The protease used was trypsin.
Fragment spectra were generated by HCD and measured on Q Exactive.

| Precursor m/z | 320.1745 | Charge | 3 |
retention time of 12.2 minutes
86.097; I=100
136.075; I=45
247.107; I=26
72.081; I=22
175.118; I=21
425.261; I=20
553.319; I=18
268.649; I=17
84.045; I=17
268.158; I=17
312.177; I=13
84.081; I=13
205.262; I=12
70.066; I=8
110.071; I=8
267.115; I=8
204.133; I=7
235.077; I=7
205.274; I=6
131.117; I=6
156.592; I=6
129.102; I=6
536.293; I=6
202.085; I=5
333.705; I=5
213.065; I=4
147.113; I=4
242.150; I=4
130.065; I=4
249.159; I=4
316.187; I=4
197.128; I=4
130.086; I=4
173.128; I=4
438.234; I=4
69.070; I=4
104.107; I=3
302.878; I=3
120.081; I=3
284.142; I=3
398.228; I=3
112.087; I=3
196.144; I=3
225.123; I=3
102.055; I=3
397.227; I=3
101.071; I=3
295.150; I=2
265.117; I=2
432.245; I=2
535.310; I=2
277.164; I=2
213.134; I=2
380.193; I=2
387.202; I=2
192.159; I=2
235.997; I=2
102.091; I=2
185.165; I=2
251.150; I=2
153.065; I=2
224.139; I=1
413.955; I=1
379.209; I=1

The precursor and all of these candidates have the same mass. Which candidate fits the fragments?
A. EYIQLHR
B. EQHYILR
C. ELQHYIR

Choose A, EYIQLHR.

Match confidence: confident
Fragment matches:
  84.045 imm(E-18)
  86.097 imm(L/I)
  101.071 imm(Q)
  102.055 a1
  110.071 imm(H)
  112.087 imm(R-17)
  136.075 imm(Y)
  156.592 y2^2
  175.118 y1
  213.134 y3^2
  242.150 int(IQ)
  251.150 int(LH)
  265.117 a2
  268.649 y4-17^2
  277.164 y4^2
  295.150 y2-17
  312.177 y2
  333.705 y5^2
  379.209 int(QLH)
  425.261 y3
  535.310 y4-18
  536.293 y4-17
  553.319 y4